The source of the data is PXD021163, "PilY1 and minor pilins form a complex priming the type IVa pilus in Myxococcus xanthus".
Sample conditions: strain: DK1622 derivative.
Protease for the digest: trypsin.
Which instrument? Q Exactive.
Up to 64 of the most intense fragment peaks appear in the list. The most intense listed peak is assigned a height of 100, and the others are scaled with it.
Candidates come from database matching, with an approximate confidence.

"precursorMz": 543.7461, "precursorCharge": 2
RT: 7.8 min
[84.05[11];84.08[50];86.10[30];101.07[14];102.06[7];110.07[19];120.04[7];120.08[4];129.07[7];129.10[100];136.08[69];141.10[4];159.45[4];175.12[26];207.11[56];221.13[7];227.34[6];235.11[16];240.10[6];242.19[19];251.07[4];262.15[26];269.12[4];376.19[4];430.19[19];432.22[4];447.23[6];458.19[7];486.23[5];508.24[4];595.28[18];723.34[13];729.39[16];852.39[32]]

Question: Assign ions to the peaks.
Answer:
175.12,y(1) +R
432.22,y(3) +QE
595.28,y(4) +Y
723.34,y(5) +Q
852.39,y(6) +E
235.11,b(2) +AY
207.11,a(2)
84.05,immonium E-H2O
101.07,immonium Q
102.06,immonium E
136.08,immonium Y

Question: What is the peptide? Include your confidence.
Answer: AYEQYQER, probability 99%

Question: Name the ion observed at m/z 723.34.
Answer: m/z 723.34 is identified as y(5), representing the last 5 residues (QYQER), charge 1+.

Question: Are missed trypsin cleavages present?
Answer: No, none.

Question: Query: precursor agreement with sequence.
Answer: That is an error of -0.1 ppm, since the calculated m/z is 543.7462.